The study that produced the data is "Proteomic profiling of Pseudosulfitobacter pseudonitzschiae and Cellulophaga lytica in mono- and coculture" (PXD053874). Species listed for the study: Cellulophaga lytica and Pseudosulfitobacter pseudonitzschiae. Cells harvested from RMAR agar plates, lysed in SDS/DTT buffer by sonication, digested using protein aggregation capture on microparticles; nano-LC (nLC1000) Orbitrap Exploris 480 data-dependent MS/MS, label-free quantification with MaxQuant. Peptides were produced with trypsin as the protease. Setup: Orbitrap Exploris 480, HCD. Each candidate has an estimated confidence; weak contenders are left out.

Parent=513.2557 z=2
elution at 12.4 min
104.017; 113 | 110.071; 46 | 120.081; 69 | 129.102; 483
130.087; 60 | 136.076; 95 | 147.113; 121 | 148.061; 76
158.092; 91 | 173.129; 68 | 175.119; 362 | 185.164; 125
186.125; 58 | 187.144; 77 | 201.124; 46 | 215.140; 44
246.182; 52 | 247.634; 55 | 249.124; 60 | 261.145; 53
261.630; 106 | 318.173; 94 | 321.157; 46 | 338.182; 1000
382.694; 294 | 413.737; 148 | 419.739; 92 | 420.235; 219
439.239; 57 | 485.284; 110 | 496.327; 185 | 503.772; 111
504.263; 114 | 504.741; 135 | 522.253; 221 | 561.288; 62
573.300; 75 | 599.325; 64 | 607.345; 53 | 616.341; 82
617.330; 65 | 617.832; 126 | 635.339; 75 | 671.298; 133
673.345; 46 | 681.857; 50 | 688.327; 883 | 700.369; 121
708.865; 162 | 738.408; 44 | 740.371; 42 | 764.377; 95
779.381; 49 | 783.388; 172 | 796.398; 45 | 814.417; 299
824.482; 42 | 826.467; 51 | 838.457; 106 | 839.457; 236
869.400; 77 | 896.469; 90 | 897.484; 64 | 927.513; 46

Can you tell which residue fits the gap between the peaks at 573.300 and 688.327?
Between the peaks lies a gap of 115.027, matching aspartate (D), for which the residue mass is 115.027.

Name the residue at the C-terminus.
The residue is arginine (R).

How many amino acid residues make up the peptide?
8 residues long.

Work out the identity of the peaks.
ion	m/z
y1 +R	175.12
y2 +Y	338.18
y7	869.40
b5	573.30
b6 +D	688.33
y1-NH3	158.09
y2-NH3	321.16
b6-NH3	671.30
prec-NH3(2+)	504.74
Y immonium	136.08

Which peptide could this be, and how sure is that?
RSSLEDYR
Confidence: 0.99

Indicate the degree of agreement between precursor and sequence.
The mass error is +3.0 ppm, as the calculated m/z is 513.2542.

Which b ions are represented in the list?
b5 and b6.

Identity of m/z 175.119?
At m/z 175.119 the ion is y1, which denotes the last residue (R), charge 1+.